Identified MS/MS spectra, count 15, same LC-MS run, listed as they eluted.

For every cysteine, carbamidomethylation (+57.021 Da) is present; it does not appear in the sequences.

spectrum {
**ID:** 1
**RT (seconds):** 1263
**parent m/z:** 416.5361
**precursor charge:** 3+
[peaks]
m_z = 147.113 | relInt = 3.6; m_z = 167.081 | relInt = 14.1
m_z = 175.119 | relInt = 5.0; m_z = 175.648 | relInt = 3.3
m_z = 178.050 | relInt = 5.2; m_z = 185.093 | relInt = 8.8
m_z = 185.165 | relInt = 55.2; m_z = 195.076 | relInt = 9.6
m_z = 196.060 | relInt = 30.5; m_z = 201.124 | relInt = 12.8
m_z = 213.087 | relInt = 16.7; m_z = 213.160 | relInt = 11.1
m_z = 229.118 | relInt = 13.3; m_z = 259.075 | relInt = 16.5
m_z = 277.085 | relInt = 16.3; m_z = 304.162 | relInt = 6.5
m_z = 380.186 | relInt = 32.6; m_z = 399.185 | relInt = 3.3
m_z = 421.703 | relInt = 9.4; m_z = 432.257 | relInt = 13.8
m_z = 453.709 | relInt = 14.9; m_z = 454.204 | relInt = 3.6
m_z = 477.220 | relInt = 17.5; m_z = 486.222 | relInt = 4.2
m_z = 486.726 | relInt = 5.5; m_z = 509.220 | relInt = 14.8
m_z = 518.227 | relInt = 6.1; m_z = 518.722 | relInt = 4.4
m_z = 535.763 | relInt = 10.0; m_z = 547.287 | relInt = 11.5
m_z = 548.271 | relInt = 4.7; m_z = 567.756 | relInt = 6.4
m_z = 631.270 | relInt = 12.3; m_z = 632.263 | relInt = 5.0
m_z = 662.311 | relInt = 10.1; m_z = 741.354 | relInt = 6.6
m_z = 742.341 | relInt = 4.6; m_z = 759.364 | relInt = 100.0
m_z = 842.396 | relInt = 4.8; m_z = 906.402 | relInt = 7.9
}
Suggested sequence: LVEM[+15.9949]PDDERK
Estimated confidence: confident
Could also be: -
PTMs: oxidation on M4
Measured neutral mass: 1246.586 Da
Marked peaks:
y1	147.113
PD-CO internal	185.093
a2	185.165
VE-CO internal	201.124
PD internal	213.087
b2	213.160
VE internal	229.118
EM[+15.9949]-H2O internal	259.075
EM[+15.9949] internal	277.085
y6++	380.186
y7-CH4SO++	421.703
y3	432.257
y7++	453.709
y8-H2O++	509.220
y8++	518.227
y9-CH4SO++	535.763
y4	547.287
y9++	567.756
y5	662.311
y6-H2O	741.354
y6-NH3	742.341
y6	759.364
y7	906.402

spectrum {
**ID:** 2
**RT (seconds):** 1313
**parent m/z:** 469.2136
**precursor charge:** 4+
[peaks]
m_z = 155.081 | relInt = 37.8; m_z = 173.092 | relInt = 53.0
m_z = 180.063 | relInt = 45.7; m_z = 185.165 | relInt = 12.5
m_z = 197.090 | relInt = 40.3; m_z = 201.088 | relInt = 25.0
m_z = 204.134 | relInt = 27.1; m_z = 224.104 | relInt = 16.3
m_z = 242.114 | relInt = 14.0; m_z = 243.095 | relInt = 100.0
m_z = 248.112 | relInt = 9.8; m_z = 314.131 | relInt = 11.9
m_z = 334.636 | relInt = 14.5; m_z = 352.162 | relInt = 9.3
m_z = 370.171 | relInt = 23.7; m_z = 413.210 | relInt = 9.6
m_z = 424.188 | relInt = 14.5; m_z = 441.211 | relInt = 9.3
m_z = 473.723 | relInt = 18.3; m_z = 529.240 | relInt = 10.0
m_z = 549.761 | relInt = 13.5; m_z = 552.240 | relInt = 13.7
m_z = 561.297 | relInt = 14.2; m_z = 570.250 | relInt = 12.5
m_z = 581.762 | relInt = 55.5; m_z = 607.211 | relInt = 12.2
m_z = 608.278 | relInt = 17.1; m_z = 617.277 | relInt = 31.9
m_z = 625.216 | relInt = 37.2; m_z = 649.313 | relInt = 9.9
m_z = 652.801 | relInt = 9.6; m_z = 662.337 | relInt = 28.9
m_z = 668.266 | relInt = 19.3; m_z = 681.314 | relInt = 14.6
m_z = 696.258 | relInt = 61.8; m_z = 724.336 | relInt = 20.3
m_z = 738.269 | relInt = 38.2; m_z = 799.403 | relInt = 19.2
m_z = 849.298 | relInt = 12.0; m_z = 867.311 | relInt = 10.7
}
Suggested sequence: EAPGSAGAASEM[+15.9949]HTGSNVGK
Estimated confidence: confident
Could also be: -
PTMs: oxidation on M12
Measured neutral mass: 1872.825 Da
Marked peaks:
a2	173.092
b2	201.088
y2	204.134
PGS-H2O internal	224.104
PGS internal	242.114
PGSAG internal	370.171
b5-H2O	424.188
PGSAGA internal	441.211
y9++	473.723
y10-H2O++	529.240
y11-CH4SO++	549.761
b7-H2O	552.240
y6	561.297
b7	570.250
y11++	581.762
y12-H2O++	608.278
y12++	617.277
y14-CH4SO++	649.313
y13++	652.801
y7	662.337
y14++	681.314
y8	799.403

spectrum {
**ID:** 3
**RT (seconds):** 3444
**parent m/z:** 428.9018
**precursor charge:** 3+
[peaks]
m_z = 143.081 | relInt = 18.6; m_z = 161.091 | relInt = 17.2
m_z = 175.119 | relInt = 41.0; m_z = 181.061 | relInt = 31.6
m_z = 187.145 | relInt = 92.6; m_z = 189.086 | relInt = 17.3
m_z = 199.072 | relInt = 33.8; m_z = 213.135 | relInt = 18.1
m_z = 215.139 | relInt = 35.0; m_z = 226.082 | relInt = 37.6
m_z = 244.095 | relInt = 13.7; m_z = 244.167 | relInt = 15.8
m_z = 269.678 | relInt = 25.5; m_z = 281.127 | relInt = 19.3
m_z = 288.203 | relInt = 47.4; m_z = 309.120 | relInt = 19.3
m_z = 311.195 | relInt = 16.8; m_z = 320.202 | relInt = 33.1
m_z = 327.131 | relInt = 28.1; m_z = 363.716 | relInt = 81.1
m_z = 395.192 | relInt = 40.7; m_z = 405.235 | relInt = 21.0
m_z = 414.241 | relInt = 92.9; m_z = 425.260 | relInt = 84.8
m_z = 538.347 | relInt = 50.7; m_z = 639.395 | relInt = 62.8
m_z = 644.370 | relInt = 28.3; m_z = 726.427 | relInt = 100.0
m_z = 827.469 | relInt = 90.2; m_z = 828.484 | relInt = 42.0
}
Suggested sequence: ENTLTSTLHIR
Estimated confidence: confident
Could also be: -
PTMs: none
Measured neutral mass: 1283.684 Da
Marked peaks:
TS-CO internal	161.091
y1	175.119
TL-CO internal	187.145
TS internal	189.086
y3++	213.135
TL internal	215.139
b2-H2O	226.082
b2	244.095
y4++	269.678
y2	288.203
y5-H2O++	311.195
y5++	320.202
b3-H2O	327.131
y6++	363.716
y7-H2O++	405.235
y7++	414.241
y3	425.260
y4	538.347
y5	639.395
y6	726.427
y7	827.469

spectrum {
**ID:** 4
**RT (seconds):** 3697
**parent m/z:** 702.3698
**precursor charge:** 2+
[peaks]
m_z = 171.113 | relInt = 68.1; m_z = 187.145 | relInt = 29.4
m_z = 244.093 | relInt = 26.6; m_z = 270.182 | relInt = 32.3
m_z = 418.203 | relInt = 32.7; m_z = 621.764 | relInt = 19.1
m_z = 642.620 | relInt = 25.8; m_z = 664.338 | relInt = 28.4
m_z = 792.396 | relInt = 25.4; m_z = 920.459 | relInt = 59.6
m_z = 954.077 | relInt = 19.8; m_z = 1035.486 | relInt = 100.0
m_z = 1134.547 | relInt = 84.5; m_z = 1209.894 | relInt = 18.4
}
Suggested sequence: VAVVDQQFVNER
Estimated confidence: confident
Could also be: -
PTMs: none
Measured neutral mass: 1402.725 Da
Marked peaks:
b2	171.113
DQ internal	244.093
b3	270.182
y3	418.203
y5	664.338
y6	792.396
y7	920.459
y8	1035.486
y9	1134.547

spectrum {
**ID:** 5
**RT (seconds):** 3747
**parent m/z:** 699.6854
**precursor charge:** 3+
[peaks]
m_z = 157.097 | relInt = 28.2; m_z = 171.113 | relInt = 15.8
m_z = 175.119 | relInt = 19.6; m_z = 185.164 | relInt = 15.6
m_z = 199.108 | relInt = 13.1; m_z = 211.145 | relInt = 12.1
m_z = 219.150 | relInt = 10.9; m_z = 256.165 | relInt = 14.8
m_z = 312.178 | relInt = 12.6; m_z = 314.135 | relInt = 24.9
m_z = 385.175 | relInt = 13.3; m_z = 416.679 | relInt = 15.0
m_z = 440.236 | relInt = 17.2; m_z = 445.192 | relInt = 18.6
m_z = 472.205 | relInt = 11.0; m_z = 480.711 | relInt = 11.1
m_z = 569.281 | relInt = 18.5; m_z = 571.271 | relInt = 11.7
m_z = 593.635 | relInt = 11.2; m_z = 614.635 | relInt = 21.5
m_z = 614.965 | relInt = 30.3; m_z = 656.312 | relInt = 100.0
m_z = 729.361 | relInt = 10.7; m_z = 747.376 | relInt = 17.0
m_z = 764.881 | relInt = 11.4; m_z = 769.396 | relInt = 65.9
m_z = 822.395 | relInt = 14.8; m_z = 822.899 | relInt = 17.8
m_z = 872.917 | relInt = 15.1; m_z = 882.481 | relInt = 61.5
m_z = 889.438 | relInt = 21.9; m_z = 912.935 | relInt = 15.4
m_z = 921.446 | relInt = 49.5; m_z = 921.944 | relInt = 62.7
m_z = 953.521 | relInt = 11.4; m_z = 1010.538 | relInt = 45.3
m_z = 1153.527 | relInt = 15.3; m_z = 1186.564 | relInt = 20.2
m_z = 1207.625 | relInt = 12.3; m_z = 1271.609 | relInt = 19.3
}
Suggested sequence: VGVPTDASVNM[+15.9949]GALISEQHR
Estimated confidence: confident
Could also be: -
PTMs: oxidation on M11
Measured neutral mass: 2096.034 Da
Marked peaks:
b2	157.097
PT-CO internal	171.113
y1	175.119
PT internal	199.108
b3	256.165
y2	312.178
PTD internal	314.135
PTDA internal	385.175
y3	440.236
PTDAS internal	472.205
y4	569.281
PTDASV internal	571.271
y17+++	614.635
y17+++ isotope	614.965
y5	656.312
y13++	729.361
y14++	764.881
y6	769.396
y15++	822.395
y15++ isotope	822.899
y16++	872.917
y7	882.481
y17-NH3++	912.935
y17++	921.446
y17++ isotope	921.944
y8	953.521
y9	1010.538
y11-CH4SO	1207.625
y11	1271.609

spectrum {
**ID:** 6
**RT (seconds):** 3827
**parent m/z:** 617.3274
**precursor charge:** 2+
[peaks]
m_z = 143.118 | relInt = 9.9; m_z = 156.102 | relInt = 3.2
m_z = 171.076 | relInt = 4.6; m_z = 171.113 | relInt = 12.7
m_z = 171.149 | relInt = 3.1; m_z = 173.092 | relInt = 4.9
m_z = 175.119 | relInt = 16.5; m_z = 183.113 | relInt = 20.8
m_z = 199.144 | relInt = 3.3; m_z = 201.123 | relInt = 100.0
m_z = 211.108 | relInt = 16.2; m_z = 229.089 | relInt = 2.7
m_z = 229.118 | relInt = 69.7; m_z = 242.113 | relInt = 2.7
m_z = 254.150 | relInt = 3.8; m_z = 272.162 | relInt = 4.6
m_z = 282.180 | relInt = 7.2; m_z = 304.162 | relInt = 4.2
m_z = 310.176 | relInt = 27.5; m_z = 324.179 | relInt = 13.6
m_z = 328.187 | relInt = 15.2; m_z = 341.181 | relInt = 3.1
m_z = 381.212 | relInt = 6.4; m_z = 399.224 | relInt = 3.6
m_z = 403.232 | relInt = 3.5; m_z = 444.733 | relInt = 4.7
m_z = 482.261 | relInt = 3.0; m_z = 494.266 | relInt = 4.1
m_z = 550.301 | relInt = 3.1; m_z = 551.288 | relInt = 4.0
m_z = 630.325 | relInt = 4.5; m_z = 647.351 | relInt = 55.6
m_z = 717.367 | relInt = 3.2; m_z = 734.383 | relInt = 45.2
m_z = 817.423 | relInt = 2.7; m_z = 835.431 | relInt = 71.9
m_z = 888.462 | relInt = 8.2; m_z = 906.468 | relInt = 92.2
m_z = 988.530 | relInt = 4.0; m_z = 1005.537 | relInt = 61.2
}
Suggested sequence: EVVATSPFVER
Estimated confidence: confident
Could also be: -
PTMs: none
Measured neutral mass: 1232.640 Da
Marked peaks:
VA-CO internal	143.118
VA internal	171.113
VV-CO internal	171.149
AT internal	173.092
y1	175.119
VV internal	199.144
a2	201.123
b2-H2O	211.108
b2	229.118
VAT-H2O internal	254.150
VAT internal	272.162
y2	304.162
b3-H2O	310.176
y5++	324.179
b3	328.187
b4-H2O	381.212
b4	399.224
y3	403.232
y8-H2O++	444.733
b5-H2O	482.261
y9-H2O++	494.266
y4	550.301
y5-NH3	630.325
y5	647.351
y6	734.383
y7-H2O	817.423
y7	835.431
y8-H2O	888.462
y8	906.468
y9	1005.537

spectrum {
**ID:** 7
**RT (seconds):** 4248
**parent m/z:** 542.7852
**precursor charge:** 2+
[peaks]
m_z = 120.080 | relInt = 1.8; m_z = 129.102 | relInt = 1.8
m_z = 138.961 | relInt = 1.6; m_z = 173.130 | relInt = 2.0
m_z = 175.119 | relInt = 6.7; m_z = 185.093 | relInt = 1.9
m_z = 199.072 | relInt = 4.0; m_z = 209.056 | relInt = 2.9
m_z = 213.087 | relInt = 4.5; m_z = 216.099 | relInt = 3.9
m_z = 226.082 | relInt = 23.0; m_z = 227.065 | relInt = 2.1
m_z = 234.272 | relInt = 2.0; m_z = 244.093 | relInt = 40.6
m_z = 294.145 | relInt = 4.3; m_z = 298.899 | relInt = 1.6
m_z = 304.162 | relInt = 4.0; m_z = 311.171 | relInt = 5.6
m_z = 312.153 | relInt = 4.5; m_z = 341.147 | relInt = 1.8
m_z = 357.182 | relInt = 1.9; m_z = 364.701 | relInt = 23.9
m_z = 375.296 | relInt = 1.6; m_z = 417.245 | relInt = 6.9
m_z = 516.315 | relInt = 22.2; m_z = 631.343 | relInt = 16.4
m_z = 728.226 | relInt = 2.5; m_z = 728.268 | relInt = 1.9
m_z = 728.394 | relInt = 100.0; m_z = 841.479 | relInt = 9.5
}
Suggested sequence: ENLPDVLER
Estimated confidence: confident
Could also be: -
PTMs: none
Measured neutral mass: 1083.556 Da
Marked peaks:
y1	175.119
PD-CO internal	185.093
PD internal	213.087
a2	216.099
b2-H2O	226.082
b2-NH3	227.065
b2	244.093
y2	304.162
y6++	364.701
y3	417.245
y4	516.315
y5	631.343
y6	728.394
y7	841.479

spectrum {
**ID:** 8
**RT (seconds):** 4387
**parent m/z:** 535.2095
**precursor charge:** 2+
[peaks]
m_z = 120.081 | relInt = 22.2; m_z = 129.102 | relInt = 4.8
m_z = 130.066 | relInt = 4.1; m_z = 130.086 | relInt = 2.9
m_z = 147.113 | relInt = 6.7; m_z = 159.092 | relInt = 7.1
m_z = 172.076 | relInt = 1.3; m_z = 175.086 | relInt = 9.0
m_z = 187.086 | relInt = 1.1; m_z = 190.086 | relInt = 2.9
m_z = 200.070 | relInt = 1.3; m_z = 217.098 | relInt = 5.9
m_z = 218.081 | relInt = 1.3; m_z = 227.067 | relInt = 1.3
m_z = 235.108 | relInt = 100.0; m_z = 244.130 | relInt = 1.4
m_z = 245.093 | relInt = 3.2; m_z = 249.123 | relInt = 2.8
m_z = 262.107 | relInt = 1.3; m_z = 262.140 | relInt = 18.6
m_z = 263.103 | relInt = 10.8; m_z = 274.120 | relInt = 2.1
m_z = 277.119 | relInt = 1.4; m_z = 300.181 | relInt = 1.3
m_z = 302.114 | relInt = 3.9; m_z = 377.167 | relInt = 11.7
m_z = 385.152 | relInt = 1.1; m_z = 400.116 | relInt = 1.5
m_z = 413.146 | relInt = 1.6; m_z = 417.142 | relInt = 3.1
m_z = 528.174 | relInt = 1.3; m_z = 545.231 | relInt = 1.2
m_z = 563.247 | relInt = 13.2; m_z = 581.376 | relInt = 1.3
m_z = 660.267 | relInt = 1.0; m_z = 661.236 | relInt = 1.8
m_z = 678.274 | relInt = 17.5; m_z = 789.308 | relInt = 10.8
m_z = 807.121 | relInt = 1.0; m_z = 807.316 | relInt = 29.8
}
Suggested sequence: DFEDWDDK
Estimated confidence: confident
Could also be: -
PTMs: none
Measured neutral mass: 1068.404 Da
Marked peaks:
immonium F	120.081
y1-H2O	129.102
y1-NH3	130.086
y1	147.113
immonium W	159.092
a2	235.108
y2-H2O	244.130
b2-H2O	245.093
FE-CO internal	249.123
y2	262.140
b2	263.103
DW-CO internal	274.120
FE internal	277.119
DW internal	302.114
y3	377.167
DWD internal	417.142
y4-H2O	545.231
y4	563.247
y5-H2O	660.267
y5	678.274
y6-H2O	789.308
y6	807.316

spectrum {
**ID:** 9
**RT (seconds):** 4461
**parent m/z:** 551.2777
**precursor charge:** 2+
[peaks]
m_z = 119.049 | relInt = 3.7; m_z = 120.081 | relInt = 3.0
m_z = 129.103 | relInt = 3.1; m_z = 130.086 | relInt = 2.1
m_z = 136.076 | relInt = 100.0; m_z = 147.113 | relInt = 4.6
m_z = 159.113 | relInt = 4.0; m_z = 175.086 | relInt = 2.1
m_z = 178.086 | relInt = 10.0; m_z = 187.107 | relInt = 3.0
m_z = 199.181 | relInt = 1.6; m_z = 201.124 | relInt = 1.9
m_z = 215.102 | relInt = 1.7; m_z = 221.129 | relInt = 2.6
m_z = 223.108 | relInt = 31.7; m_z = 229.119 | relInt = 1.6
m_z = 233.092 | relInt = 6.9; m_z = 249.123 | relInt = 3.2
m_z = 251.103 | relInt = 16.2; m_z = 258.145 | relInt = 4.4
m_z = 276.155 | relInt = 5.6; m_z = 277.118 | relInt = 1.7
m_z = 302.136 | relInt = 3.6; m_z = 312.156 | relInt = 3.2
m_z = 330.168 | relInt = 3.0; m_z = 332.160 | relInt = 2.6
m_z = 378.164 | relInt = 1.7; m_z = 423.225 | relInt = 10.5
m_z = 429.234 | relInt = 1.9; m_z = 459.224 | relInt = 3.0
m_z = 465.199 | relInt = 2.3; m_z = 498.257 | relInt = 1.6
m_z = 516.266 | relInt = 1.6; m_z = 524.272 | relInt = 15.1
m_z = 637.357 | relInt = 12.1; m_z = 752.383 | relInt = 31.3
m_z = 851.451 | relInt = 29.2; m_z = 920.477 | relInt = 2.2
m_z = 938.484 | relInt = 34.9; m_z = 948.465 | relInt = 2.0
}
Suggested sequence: YSVDITFEK
Estimated confidence: confident
Could also be: -
PTMs: none
Measured neutral mass: 1100.541 Da
Marked peaks:
immonium F	120.081
y1-H2O	129.103
y1-NH3	130.086
immonium Y	136.076
y1	147.113
SV-CO internal	159.113
SV internal	187.107
DI-CO internal	201.124
VD internal	215.102
TF-CO internal	221.129
a2	223.108
DI internal	229.119
b2-H2O	233.092
TF internal	249.123
b2	251.103
y2-H2O	258.145
y2	276.155
FE internal	277.118
SVD internal	302.136
DIT-H2O internal	312.156
DIT internal	330.168
b3-H2O	332.160
TFE internal	378.164
y3	423.225
VDIT internal	429.234
b4	465.199
y4	524.272
y5	637.357
y6	752.383
y7	851.451
y8-H2O	920.477
y8	938.484

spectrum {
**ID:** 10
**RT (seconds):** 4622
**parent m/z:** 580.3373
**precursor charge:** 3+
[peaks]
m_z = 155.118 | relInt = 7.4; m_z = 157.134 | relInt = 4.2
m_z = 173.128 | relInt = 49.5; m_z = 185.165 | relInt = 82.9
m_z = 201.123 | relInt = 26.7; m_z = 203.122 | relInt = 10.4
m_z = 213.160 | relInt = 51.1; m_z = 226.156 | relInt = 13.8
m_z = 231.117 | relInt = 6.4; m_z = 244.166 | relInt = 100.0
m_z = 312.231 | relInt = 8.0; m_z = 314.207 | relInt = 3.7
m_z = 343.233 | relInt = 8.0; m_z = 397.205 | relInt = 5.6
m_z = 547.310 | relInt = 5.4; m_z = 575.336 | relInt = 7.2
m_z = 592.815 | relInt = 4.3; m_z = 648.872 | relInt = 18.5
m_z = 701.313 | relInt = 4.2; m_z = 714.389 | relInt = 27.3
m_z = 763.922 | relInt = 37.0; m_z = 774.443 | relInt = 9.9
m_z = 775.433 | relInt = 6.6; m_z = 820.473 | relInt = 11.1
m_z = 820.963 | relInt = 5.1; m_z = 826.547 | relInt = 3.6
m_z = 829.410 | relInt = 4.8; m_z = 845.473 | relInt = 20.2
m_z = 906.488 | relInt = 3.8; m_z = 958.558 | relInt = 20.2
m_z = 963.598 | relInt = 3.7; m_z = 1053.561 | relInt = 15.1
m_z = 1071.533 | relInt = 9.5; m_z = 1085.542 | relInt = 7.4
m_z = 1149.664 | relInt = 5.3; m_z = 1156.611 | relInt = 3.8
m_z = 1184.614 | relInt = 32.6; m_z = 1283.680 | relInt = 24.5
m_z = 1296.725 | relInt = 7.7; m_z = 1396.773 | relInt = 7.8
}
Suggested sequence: VLVMFGEHKIEIVPK
Estimated confidence: confident
Could also be: -
PTMs: none
Measured neutral mass: 1737.990 Da
Marked peaks:
a2	185.165
VM-CO internal	203.122
b2	213.160
y2-H2O	226.156
VM internal	231.117
y2	244.166
b3	312.231
y3	343.233
y14+++	547.310
y10++	575.336
y11++	648.872
y12++	714.389
y13++	763.922
y14++	820.473
y7	826.547
y8	963.598
y10	1149.664
b11	1283.680
y11	1296.725
b12	1396.773

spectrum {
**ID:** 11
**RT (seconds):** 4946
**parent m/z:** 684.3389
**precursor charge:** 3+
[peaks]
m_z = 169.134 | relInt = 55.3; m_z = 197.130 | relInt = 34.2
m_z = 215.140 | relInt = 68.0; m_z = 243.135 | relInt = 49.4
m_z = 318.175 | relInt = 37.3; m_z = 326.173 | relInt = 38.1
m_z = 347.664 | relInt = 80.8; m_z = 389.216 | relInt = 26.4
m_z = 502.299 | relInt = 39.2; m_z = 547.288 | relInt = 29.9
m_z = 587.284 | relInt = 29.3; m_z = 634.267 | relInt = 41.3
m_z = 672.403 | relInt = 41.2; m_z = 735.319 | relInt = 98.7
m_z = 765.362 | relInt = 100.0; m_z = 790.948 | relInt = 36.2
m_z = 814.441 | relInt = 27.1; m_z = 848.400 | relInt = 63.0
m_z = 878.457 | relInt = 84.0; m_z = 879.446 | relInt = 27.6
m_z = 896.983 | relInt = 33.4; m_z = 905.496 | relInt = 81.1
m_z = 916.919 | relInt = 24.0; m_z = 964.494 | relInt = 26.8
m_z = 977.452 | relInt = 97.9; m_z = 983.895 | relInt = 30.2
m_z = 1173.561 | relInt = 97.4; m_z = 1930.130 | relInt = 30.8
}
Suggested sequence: KVDFGM[+15.9949]ALPVELTDENEK
Estimated confidence: fairly confident
Could also be: -
PTMs: oxidation on M6
Measured neutral mass: 2049.995 Da
Marked peaks:
PV-CO internal	169.134
PV internal	197.130
LT internal	215.140
EL internal	243.135
b3-NH3	326.173
b6++	347.664
b5	547.288
y10++	587.284
y5	634.267
y6	735.319
b7	765.362
b8-CH4SO	814.441
y7	848.400
b8	878.457
y8	977.452
y10	1173.561

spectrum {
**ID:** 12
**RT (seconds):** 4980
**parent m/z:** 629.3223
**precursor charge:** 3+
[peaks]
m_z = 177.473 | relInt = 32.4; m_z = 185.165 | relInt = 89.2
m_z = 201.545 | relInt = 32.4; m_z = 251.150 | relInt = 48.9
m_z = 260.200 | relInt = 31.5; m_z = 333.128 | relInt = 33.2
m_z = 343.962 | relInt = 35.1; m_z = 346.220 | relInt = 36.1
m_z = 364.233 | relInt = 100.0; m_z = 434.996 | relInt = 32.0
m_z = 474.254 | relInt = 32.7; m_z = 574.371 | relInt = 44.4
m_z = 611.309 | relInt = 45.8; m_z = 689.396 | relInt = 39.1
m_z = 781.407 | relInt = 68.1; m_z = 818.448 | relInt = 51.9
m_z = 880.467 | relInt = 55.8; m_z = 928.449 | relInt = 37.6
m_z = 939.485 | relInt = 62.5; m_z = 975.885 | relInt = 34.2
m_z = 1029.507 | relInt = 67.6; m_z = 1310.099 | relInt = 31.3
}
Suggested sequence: HLLPIDEEGTGLYDSVK
Estimated confidence: confident
Could also be: -
PTMs: none
Measured neutral mass: 1884.945 Da
Marked peaks:
b2	251.150
b3-H2O	346.220
b3	364.233
b5	574.371
y5	611.309
b6	689.396
y7	781.407
b7	818.448
y9	939.485

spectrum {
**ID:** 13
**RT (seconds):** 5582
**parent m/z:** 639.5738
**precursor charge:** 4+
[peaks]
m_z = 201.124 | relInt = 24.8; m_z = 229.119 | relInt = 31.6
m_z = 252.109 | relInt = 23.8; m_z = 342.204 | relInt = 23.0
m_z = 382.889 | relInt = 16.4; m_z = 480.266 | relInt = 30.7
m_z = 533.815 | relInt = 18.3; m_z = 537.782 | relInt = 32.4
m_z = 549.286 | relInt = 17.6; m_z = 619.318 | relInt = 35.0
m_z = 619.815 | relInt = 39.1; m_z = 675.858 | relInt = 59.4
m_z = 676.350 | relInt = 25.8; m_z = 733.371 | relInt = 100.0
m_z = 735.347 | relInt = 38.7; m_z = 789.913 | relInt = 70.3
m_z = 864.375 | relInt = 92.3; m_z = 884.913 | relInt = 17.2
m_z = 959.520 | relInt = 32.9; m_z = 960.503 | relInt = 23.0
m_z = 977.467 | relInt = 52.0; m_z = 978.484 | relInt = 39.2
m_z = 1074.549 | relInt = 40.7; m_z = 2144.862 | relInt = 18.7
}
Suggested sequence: NHPVTADELIDLYDSSGLNRPTK
Estimated confidence: fairly confident
Could also be: -
PTMs: none
Measured neutral mass: 2554.266 Da
Marked peaks:
VT internal	201.124
ID internal	229.119
b2	252.109
LID internal	342.204
y9++	480.266
y10++	537.782
b5	549.286
y11++	619.318
y11++ isotope	619.815
y12++	675.858
y13++	733.371
b7	735.347
y14++	789.913
b8	864.375
y9	959.520
b9	977.467
y10	1074.549

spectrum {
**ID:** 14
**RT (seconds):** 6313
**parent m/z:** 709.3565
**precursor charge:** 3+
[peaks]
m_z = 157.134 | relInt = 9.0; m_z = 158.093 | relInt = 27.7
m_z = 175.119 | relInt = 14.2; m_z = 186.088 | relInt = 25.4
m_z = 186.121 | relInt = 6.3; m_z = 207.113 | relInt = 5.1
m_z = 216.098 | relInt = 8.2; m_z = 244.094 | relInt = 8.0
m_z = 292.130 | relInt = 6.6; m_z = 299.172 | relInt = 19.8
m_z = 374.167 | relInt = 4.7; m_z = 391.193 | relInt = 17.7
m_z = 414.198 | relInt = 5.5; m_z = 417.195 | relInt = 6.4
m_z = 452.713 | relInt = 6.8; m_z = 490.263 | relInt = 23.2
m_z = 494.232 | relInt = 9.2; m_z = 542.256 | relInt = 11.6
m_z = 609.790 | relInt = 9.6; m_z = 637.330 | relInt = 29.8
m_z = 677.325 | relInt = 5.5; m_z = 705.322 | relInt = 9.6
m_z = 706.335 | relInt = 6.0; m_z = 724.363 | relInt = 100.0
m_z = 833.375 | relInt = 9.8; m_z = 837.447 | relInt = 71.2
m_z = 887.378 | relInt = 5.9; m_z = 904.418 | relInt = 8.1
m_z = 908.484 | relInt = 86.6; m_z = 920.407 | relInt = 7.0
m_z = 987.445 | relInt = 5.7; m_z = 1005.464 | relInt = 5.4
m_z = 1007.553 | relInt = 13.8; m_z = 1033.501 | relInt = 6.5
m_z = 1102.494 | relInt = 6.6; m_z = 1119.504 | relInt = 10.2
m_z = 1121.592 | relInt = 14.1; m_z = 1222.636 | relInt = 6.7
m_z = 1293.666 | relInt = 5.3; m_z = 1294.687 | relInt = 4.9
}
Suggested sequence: NALDQYQATNVAISFVSER
Estimated confidence: confident
Could also be: -
PTMs: none
Measured neutral mass: 2125.048 Da
Marked peaks:
a2	158.093
y1	175.119
b2	186.088
TN internal	216.098
DQ internal	244.094
QY internal	292.130
b3	299.172
y3-NH3	374.167
y3	391.193
b4	414.198
y4	490.263
b5	542.256
y5	637.330
a6	677.325
b6	705.322
y6	724.363
b7	833.375
y7	837.447
b8	904.418
y8	908.484
b9-H2O	987.445
b9	1005.464
y9	1007.553
b10	1119.504
y10	1121.592
y11	1222.636

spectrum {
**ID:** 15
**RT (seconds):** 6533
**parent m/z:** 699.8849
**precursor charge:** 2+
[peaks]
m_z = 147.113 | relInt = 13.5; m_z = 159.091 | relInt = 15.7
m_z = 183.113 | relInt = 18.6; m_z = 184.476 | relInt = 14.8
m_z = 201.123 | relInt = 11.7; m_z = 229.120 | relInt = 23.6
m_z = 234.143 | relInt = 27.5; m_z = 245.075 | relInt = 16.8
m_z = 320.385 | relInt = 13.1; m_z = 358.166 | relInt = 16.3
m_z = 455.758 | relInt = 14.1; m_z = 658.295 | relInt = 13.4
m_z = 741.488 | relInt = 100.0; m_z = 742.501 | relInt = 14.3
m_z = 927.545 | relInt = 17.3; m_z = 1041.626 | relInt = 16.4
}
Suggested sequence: LDENWPLLAISK
Estimated confidence: fairly confident
Could also be: -
PTMs: none
Measured neutral mass: 1397.755 Da
Marked peaks:
y1	147.113
immonium W	159.091
a2	201.123
b2	229.120
y2	234.143
b3	358.166
b5	658.295
y7	741.488
y9	1041.626

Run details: Species listed for the study: Ramazzottius varieornatus and Hypsibius exemplaris. Two tardigrade species with different desiccation tolerance were compared by proteomics of their isolated storage cells, aiming to identify protein differences that could explain the tolerance disparity. Storage cells were isolated from starved adult animals of each species. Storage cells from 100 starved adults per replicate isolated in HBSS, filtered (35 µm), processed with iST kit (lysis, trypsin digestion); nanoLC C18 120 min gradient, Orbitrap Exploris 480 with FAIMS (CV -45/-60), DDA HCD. Conditions of this sample: material: storage cells; treatment: starved 48 h. The protein sample was treated with trypsin for digestion. Mass spectrometer Orbitrap Exploris 480, fragmentation HCD.